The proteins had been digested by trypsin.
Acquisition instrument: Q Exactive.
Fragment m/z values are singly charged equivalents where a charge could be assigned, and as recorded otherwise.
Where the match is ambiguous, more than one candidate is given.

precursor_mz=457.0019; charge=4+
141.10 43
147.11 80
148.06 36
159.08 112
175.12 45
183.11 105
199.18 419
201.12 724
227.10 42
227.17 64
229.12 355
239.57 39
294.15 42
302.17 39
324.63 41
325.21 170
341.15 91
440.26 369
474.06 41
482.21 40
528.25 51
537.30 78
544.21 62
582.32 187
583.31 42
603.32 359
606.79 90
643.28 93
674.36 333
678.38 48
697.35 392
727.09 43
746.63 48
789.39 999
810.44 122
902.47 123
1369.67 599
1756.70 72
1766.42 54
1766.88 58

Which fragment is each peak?
147.11 y1, 440.26 y4, 603.32 y5, 302.17 y5^2, 674.36 y6, 789.39 y7, 902.47 y8, 229.12 b2, 583.31 b5, 697.35 b6, 810.44 b7, 201.12 a2, 199.18 int. IL-28, 227.10 int. PE, 227.17 int. IL, 341.15 int. PEN

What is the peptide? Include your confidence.
DLKPENILLDAYGHVK
P(correct): 0.99

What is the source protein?
Ribosomal protein S6 kinase beta (rsks-1, Q9NAH6), residues 210 to 225.

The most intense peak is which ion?
Ion: y7. m/z: 789.39. Corresponds to the last 7 residues (DAYGHVK), charge 1+.

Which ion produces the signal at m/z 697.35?
The peak at m/z 697.35 comes from b6, that is, the first 6 residues (DLKPEN), charge 1+.